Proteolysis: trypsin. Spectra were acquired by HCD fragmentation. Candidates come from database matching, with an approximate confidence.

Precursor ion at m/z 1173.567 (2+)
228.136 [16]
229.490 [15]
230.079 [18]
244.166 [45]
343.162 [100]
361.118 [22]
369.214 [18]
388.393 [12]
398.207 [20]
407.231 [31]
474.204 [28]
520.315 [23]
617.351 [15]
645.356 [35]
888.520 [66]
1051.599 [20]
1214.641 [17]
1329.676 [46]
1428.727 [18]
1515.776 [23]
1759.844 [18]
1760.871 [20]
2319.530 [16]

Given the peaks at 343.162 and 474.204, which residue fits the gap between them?
A difference of 131.042 is observed; it matches methionine (M), residue mass 131.040.

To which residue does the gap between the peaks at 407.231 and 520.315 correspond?
The residue matching the gap of 113.084 is leucine or isoleucine (L/I), residue mass 113.084.

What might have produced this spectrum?
- LNDMIDESVDYYPSLALYPK	very high, 99%

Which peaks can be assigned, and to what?
228.136 (b2) | 230.079 (internal ND) | 244.166 (y2) | 343.162 (b3) | 361.118 (internal NDM) | 369.214 (internal PSLA) | 407.231 (y3) | 474.204 (b4) | 520.315 (y4) | 888.520 (y8) | 1214.641 (y10) | 1329.676 (y11) | 1515.776 (y13) | 1759.844 (y15)

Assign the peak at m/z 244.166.
The signal at m/z 244.166 corresponds to y2, namely the last 2 residues (PK), charge 1+.

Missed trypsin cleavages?
Count: 0.

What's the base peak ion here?
The peak at m/z 343.162 belongs to b3, i.e. the first 3 residues (LND), charge 1+.

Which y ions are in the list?
y2, y3, y4, y8, y10, y11, y13 and y15.